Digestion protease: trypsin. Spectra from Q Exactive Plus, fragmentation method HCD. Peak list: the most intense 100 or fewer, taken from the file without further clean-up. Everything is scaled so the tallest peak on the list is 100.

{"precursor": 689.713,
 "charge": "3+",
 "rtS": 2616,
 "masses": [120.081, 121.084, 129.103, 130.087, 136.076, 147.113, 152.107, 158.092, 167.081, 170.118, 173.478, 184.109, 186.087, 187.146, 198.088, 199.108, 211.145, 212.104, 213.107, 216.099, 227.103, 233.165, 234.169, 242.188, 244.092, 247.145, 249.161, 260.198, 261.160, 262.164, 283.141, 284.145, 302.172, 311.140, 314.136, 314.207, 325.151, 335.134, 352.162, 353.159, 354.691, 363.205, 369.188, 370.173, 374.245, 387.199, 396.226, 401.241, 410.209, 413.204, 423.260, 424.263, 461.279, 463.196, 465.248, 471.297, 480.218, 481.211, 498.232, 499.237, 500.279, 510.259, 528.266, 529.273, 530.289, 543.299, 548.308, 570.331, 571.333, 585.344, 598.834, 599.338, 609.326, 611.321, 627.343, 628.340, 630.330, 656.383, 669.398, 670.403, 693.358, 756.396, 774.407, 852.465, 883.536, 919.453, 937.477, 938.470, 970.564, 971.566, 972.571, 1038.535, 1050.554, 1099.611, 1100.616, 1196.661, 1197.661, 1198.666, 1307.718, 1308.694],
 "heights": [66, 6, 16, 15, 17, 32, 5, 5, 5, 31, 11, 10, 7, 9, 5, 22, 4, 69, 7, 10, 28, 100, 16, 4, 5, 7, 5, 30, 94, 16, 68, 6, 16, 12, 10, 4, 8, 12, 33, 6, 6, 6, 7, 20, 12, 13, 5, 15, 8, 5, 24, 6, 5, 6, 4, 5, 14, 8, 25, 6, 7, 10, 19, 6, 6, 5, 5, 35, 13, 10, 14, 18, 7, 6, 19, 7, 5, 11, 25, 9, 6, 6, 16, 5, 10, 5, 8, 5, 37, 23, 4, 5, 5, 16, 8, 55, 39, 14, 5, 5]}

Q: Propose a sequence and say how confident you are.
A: FLIPNASQPESK[hydroxyisobutyryl]VFYLK - 90%

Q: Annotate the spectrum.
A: 233.165 is a2, 261.160 is b2, 212.104 is int PN, 283.141 is int PNA, 120.081 is imm F, 1196.661 is y9, 1197.661 is y9+i, 970.564 is y7, 570.331 is y4, 147.113 is y1, 260.198 is y2, 227.103 is int PE, 498.232 is int PNASQ, 669.398 is y5, 423.260 is y3, 971.566 is y7+i, 199.108 is int PE-CO, 370.173 is int PNAS, 528.266 is int PESK[hydroxyisobutyryl], 599.338 is y9^2+i, 136.076 is imm Y, 262.164 is b2+i, 774.407 is int PESK[hydroxyisobutyryl]VF, 234.169 is a2+i, 129.103 is y1-H2O, 302.172 is int SK[hydroxyisobutyryl], 1099.611 is y8, 401.241 is int SK[hydroxyisobutyryl]V, 130.087 is y1-NH3, 598.834 is y9^2, 1198.666 is y9+2i, 571.333 is y4+i, 311.140 is int FY, 374.245 is b3, 656.383 is b6, 883.536 is y6, 216.099 is int SQ, 314.136 is int PES, 184.109 is int PN-CO, 585.344 is b5, 670.403 is y5+i, 1100.616 is y8+i, 410.209 is int VFY, 247.145 is int VF, 186.087 is int NA, 213.107 is int PN+i, 499.237 is int PNASQ+i, 529.273 is int PESK[hydroxyisobutyryl]+i, 121.084 is imm F+i, 284.145 is int PNA+i, 424.263 is y3+i, 198.088 is int SQ-H2O, 461.279 is int K[hydroxyisobutyryl]VF, 548.308 is int SK[hydroxyisobutyryl]VF, 396.226 is int IPNA, 158.092 is int NA-CO, 471.297 is b4, 211.145 is int IP, 242.188 is y2-H2O, 972.571 is y7+2i, 314.207 is int K[hydroxyisobutyryl]V

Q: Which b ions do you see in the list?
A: b2, b3, b4, b5 and b6.

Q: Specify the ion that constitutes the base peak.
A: The ion a2 gives the peak at m/z 233.165; it corresponds to the first 2 residues (FL), charge 1+, minus CO.